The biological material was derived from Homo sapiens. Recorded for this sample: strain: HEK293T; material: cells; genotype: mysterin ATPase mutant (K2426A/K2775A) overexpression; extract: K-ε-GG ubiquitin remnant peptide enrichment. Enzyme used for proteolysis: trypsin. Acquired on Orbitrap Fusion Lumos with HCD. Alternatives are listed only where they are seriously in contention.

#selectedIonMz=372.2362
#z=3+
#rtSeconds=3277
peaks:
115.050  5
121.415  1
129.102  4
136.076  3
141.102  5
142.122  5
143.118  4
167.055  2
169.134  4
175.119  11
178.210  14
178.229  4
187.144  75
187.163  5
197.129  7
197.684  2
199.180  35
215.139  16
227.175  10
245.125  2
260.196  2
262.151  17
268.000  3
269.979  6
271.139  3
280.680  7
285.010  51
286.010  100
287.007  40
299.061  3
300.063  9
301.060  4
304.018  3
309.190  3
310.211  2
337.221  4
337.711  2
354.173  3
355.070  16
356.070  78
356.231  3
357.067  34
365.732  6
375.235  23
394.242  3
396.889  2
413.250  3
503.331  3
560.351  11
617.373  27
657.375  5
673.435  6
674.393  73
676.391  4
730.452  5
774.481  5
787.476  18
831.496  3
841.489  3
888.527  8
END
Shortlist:
1. ILTLGK[+114.0429]LSR (prob. 99%)
Calculated mass: 1113.6870 Da; Mass error: -0.2 ppm; Bond coverage: 7 of 8; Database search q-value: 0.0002; Neutral mass: 1113.687 Da; Order not fixed by the main ion series: none
Peaks accounted for:
175.119  y1
199.180  a2
227.175  b2
245.125  y2-NH3
262.151  y2
309.190  y4 2+
310.211  b3-H2O
375.235  y3
394.242  y6 2+
413.250  int(LGK[+114.0429])
617.373  y4
674.393  y5
787.476  y6
888.527  y7